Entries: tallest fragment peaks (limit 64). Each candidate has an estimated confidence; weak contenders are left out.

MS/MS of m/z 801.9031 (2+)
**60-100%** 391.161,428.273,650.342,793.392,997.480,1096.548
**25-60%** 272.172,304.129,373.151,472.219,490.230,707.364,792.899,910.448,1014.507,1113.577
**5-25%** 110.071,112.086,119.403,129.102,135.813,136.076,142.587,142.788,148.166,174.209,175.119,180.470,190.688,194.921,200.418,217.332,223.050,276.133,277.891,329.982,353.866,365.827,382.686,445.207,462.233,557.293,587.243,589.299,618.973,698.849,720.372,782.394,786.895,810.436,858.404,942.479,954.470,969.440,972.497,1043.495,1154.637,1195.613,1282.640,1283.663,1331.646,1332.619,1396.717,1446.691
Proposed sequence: (+26)-YNSVVSGAQQDRPR
Conf.: strong
Mods: an acetaldehyde adduct on the N-terminus | Theoretical neutral mass: 1601.7910 Da | Share of listed intensity explained: 73% | Order not shown by the fragments: S6-D11
Fragment ions: Imm-R-NH3 = 112.086 | Imm-Y = 136.076 | y1+ = 175.119 | y2+ = 272.172 | a2+ = 276.133 | b2+ = 304.129 | b3-H2O+ = 373.151 | b3+ = 391.161 | y3+ = 428.273 | a4+ = 462.233 | b4-H2O+ = 472.219 | b4+ = 490.230 | y10++ = 557.293 | b5+ = 589.299 | y12++ = 650.342 | y13-NH3++ = 698.849 | y13++ = 707.364 | y6-NH3+ = 782.394 | precursor-H2O++ = 792.899 | precursor-NH3++ = 793.392 | y8-NH3+ = 910.448 | y9-NH3+ = 997.480 | y9+ = 1014.507 | y10-NH3+ = 1096.548 | y10+ = 1113.577 | y11-NH3+ = 1195.613 | y12-NH3+ = 1282.640 | b12+ = 1331.646

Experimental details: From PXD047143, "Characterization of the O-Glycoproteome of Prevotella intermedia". Organism of origin: Prevotella intermedia ATCC 25611 = DSM 20706. Recorded for this sample: strain: ATCC 25611. For digestion, trypsin was used. Analysis was carried out on Orbitrap Fusion Lumos.